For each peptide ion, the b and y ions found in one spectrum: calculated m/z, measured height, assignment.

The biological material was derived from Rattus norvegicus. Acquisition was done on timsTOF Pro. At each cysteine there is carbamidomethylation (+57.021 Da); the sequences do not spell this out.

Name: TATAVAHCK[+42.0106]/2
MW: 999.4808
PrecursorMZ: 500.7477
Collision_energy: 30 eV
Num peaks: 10
274.140 34 b3
349.154 35 y2
486.213 45 y3
515.282 25 b6
557.250 63 y4
656.318 82 y5
727.356 51 y6
812.372 36 b8
828.403 100 y7
899.440 17 y8

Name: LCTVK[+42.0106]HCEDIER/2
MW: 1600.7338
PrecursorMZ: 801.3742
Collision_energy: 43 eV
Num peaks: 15
274.122 51 b2
375.170 30 b3
417.246 74 y3
474.238 20 b4
532.273 50 y4
661.315 36 y5
781.403 39 b6
821.346 51 y6
941.433 32 b7
958.405 100 y7
1070.476 32 b8
1128.510 45 y8
1185.503 28 b9
1227.579 19 y9
1328.626 23 y10

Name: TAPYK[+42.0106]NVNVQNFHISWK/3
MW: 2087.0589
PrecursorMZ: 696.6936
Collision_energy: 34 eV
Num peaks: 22
333.192 74 y2
335.687 100 y5^2+
420.224 87 y3
533.308 44 y4
579.806 72 y9^2+
636.828 47 y10^2+
670.367 48 y5
686.362 78 y11^2+
717.357 69 b6
743.383 84 y12^2+
816.425 32 b7
817.436 89 y6
828.436 70 y13^2+
909.968 80 y14^2+
931.478 18 y7
958.494 91 y15^2+
994.013 67 y16^2+
1029.536 20 b9
1059.537 31 y8
1158.605 43 y9
1272.648 51 y10
1371.717 50 y11

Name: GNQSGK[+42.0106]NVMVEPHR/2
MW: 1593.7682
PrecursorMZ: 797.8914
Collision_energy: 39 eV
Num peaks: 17
300.130 76 b3
387.162 54 b4
409.231 100 y3
444.184 74 b5
538.273 77 y4
614.289 33 b6
637.342 92 y5
728.332 73 b7
768.382 69 y6
827.401 7 b8
867.451 51 y7
958.441 49 b9
981.493 25 y8
1057.510 38 b10
1208.620 58 y10
1295.652 67 y11
1420.664 10 b13

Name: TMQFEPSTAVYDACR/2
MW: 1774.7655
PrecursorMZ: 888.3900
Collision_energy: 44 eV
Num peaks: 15
335.150 89 y2
361.154 93 b3
508.222 51 b4
521.214 36 y4
637.265 100 b5
684.277 37 y5
734.318 19 b6
783.345 46 y6
854.383 37 y7
922.398 44 b8
955.430 35 y8
1139.515 76 y10
1268.558 38 y11
1370.593 26 b12
1415.626 33 y12

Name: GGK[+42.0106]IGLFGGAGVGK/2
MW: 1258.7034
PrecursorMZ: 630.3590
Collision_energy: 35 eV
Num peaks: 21
204.134 20 y2
285.156 38 b3
303.203 17 y3
360.224 12 y4
398.240 11 b4
431.261 8 y5
455.261 9 b5
488.283 22 y6
545.304 36 y7
568.345 11 b6
692.373 25 y8
715.414 10 b7
772.435 7 b8
805.457 17 y9
829.457 4 b9
862.478 100 y10
900.494 8 b10
957.515 10 b11
975.562 18 y11
1056.584 7 b12
1145.668 5 y12

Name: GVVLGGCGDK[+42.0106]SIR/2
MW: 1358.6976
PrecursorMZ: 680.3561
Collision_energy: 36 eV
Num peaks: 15
256.166 87 b3
369.250 34 b4
375.235 60 y3
426.271 40 b5
483.293 75 b6
545.341 57 y4
660.367 70 y5
700.345 54 b8
717.389 81 y6
815.372 44 b9
877.420 55 y7
934.441 50 y8
991.463 100 y9
1104.547 44 y10
1203.615 64 y11

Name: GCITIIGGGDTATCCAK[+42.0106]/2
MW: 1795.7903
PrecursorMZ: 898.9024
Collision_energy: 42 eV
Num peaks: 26
218.059 65 b2
260.160 44 y2
331.143 45 b3
420.191 64 y3
432.191 100 b4
545.275 59 b5
580.222 64 y4
658.359 80 b6
681.269 73 y5
715.381 30 b7
752.307 33 y6
772.402 29 b8
829.424 26 b9
853.354 53 y7
944.451 26 b10
968.381 45 y8
1025.403 28 y9
1045.498 22 b11
1082.424 16 y10
1116.535 34 b12
1139.446 87 y11
1217.583 19 b13
1252.530 61 y12
1466.661 29 y14
1537.644 29 b15
1608.682 5 b16

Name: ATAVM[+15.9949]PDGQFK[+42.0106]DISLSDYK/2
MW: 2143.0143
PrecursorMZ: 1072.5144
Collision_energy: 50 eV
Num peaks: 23
310.176 41 y2
343.198 57 b4
425.203 33 y3
490.233 66 b5
512.235 48 y4
587.286 56 b6
625.319 52 y5
702.313 12 b7
712.351 100 y6
759.334 26 b8
825.435 25 y7
887.393 6 b9
940.462 69 y8
1034.461 12 b10
1110.568 33 y9
1204.567 14 b11
1257.636 6 y10
1319.594 23 b12
1432.678 44 b13
1442.716 18 y12
1519.710 31 b14
1557.743 27 y13
1654.796 25 y14

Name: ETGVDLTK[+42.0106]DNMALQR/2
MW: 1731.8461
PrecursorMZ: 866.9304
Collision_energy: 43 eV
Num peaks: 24
231.098 12 b2
288.119 25 b3
303.178 25 y2
387.187 19 b4
416.262 44 y3
487.299 39 y4
502.214 21 b5
615.298 19 b6
618.339 31 y5
716.346 21 b7
732.382 24 y6
847.409 100 y7
886.452 9 b8
1001.479 8 b9
1017.515 61 y8
1115.521 15 b10
1118.562 58 y9
1231.646 15 y10
1246.562 11 b11
1317.599 7 b12
1346.673 17 y11
1430.683 11 b13
1445.742 4 y12
1502.763 1 y13

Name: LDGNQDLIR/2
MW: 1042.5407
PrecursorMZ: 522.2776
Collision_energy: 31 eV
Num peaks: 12
288.203 41 y2
400.183 23 b4
401.287 36 y3
516.314 43 y4
528.241 26 b5
643.268 31 b6
644.373 22 y5
756.352 19 b7
758.416 27 y6
815.437 100 y7
869.436 13 b8
930.464 86 y8

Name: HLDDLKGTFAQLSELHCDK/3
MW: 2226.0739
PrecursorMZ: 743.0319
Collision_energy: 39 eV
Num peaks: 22
251.150 38 b2
366.177 10 b3
401.182 13 y6^2+
422.170 51 y3
444.698 100 y7^2+
501.240 31 y8^2+
514.264 26 b9^2+
559.229 39 y4
594.288 22 b5
613.812 55 b11^2+
672.313 38 y5
674.322 33 y11^2+
713.870 38 b13^2+
801.356 51 y6
888.388 87 y7
903.463 40 b16^2+
983.478 23 b17^2+
988.973 38 y17^2+
1001.472 35 y8
1040.991 22 b18^2+
1045.515 39 y18^2+
1226.616 15 b11